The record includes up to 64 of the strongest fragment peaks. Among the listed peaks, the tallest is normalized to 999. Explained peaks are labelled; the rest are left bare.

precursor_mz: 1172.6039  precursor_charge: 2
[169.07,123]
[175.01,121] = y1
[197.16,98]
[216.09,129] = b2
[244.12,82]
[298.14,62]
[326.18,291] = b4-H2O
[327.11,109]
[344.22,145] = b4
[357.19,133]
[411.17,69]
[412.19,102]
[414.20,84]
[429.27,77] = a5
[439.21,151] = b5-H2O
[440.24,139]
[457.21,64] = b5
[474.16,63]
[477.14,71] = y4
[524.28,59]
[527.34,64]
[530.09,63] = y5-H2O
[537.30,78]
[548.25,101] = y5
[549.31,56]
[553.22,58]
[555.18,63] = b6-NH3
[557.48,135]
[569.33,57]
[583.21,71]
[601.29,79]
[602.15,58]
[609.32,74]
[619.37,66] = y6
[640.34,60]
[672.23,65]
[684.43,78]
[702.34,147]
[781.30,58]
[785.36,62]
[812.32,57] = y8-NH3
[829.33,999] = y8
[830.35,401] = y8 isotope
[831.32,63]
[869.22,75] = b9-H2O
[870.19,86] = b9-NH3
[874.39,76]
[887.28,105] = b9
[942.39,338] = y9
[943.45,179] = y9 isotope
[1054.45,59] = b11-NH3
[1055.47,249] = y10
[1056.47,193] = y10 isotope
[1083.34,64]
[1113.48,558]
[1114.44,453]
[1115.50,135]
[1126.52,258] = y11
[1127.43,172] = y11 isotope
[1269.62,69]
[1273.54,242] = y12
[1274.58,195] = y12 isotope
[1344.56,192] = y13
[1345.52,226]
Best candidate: NTAGLDEDALAFALLPLAAAC(+57.02)AR, 99%
Modifications: carbamidomethylation on C21; Calculated monoisotopic mass: 2343.1893 Da; Mass error: +1.7 ppm; Share of listed intensity explained: 56%; Bond coverage: 14 of 22; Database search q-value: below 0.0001; Order not shown by the fragments: N1-T2, A3-G4, D6-A9, P16-L17, A20-A22

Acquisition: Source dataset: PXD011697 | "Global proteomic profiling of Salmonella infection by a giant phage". Taxonomy: Salmonella phage SPN3US. The sample: material: cells; medium: M9CA medium with glucose. The peptides result from digestion with trypsin. Measured on Orbitrap Fusion Lumos. Fragments were measured at unit resolution, so match them within 0.5 m/z.